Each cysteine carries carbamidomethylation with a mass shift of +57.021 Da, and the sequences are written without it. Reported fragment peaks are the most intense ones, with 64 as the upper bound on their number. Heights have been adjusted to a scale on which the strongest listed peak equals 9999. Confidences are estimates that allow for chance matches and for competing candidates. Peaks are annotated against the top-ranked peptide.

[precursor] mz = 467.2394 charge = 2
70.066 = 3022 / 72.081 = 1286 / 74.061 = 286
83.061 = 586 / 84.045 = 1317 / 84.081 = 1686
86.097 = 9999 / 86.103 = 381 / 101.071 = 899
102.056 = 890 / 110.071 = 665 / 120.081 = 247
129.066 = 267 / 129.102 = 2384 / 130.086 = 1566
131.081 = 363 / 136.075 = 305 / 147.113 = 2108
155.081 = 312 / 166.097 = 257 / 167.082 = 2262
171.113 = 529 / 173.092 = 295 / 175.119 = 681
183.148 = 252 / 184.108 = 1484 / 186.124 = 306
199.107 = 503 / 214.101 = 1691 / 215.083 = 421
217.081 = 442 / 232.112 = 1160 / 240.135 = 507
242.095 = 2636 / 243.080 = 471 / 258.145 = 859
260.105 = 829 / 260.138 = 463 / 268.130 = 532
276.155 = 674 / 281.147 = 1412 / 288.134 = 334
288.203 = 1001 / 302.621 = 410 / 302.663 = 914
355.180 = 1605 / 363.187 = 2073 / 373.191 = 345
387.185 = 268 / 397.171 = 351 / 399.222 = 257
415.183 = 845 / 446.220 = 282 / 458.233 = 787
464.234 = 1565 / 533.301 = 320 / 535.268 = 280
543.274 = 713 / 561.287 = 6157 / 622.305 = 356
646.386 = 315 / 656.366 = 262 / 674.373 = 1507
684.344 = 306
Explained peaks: 147.113 y1 +K; 276.155 y2 +E; 363.187 y3 +S; 464.234 y4 +T; 561.287 y5 +P; 281.147 y5^2; 674.373 y6 +L; 260.105 b2 +QM; 373.191 b3 +L; 129.102 y1-18; 130.086 y1-17; 258.145 y2-18; 446.220 y4-18; 543.274 y5-18; 656.366 y6-18; 242.095 b2-18; 243.080 b2-17; 355.180 b3-18; 101.071 a1; 232.112 a2; 458.233 parent-18^2; 171.113 PT-28 internal; 199.107 PT internal; 217.081 SE internal; 399.222 LPTS internal; 415.183 PTSE internal; 70.066 imm(P); 74.061 imm(T); 84.045 imm(E-18); 84.081 imm(K-17); 86.097 imm(L/I); 102.056 imm(E)
Possible identities:
1. QMLPTSEK, probability 0.99
Elemental formula: C39H68N10O14S | Explained intensity: 73% | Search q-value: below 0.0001 | Protein match: Lamin (EmuJ_000973400, A0A068YFE8) | Location: 46-53 | Neutral mass: 932.464 Da | Stretches of unproven order: Q1-M2

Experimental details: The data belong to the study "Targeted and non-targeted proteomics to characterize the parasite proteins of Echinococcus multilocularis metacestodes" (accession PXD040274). Sample organism: Echinococcus multilocularis. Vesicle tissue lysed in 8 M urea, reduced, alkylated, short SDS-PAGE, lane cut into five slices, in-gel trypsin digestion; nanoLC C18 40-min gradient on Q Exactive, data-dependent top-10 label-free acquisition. The enzyme used for digestion was trypsin. How were the ions fragmented? By HCD.